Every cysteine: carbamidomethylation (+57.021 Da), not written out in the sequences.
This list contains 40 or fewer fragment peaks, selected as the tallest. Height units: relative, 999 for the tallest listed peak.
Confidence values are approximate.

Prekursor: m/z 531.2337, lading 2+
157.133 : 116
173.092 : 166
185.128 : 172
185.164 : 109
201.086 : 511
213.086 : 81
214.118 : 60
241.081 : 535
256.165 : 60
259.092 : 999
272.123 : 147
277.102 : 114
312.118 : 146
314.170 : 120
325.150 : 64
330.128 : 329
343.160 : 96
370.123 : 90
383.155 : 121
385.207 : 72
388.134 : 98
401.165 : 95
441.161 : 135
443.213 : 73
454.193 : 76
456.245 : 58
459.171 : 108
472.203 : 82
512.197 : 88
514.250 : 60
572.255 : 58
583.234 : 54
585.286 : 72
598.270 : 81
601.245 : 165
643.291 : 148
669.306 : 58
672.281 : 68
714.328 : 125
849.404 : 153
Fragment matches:
157.133	a2
173.092	internal AE-CO
185.128	b2
201.086	internal AE
214.118	internal AAA
259.092	y2-H2O
272.123	internal EAA
277.102	y2
314.170	b3
330.128	y3-H2O
343.160	internal EAAA
370.123	internal EEE-H2O
388.134	internal EEE
401.165	y4-H2O
443.213	b4
459.171	internal AEEE
472.203	y5-H2O
572.255	b5
601.245	y6-H2O
643.291	b6
714.328	b7
What it could be:
  LAEEEAAAEE (near certain)
Theoretical neutral mass: 1060.4560 Da | Mass error: -3.0 ppm | Explained intensity: 65% | Backbone bonds with an ion: 7 of 9 | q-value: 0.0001 | Protein: Large ribosomal subunit protein bL17 (rplQ, Q5LW31) | Protein positions: 131-140 | Organism: Ruegeria pomeroyi

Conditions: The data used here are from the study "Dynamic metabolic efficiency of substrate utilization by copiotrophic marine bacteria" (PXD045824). Organisms in this study: Alteromonas macleodii and Ruegeria pomeroyi DSS-3. Recorded for this sample: strain: DSS-3; material: cells; medium: acetate. The protein sample was treated with trypsin for digestion. Recorded on Orbitrap Fusion.